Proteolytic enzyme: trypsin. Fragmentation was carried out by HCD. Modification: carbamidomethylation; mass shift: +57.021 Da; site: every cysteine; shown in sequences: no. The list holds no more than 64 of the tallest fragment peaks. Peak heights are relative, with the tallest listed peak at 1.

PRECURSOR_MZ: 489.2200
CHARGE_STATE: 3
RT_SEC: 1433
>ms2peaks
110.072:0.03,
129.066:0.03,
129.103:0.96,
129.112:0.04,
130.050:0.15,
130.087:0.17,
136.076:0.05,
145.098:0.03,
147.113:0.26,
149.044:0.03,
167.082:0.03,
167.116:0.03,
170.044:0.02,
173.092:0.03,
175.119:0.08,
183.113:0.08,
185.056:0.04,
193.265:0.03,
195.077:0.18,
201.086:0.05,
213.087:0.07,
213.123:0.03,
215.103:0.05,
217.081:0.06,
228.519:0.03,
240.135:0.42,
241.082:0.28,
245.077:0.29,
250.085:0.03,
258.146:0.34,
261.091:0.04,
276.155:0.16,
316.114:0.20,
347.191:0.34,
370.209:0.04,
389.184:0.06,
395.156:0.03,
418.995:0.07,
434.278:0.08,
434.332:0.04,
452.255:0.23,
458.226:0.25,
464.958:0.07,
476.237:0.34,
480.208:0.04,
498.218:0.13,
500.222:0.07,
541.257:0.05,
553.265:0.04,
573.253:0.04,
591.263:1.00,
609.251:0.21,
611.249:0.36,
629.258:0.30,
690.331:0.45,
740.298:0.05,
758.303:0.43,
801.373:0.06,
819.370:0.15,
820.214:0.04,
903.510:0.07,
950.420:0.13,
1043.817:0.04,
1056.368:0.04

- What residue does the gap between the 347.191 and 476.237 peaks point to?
  The gap comes to 129.046. The residue that fits is glutamate (E), residue mass 129.043.

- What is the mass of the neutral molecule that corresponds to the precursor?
  Neutral mass: 1464.638 Da; formula: (m/z − 1.00728) × 3.

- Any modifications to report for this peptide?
  Nope.

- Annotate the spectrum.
  147.113 is y1 +K, 276.155 is y2 +E, 347.191 is y3 +A, 476.237 is y4 +E, 591.263 is y5 +D, 690.331 is y6 +V, 819.370 is y7 +E, 950.420 is y8 +M, 129.103 is y1-H2O, 130.087 is y1-NH3, 258.146 is y2-H2O, 458.226 is y4-H2O, 573.253 is y5-H2O, 801.373 is y7-H2O, 241.082 is b2-H2O, 498.218 is b4-H2O, 629.258 is b5-H2O, 758.303 is b6-H2O, 173.092 is internal-EA-CO, 201.086 is internal-EA, 215.103 is internal-VD, 217.081 is internal-DE-CO, 245.077 is internal-DE, 261.091 is internal-ME, 316.114 is internal-DEA, 389.184 is internal-EKM

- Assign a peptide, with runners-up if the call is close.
  EEEKMEVDEAEK
Conf.: 99%

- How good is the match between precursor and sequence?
  From the calculated m/z, 489.2169, an error of +6.2 ppm follows.

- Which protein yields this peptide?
  26S proteasome non-ATPase regulatory subunit 1 (PSMD1, Q99460), residues 850 to 861.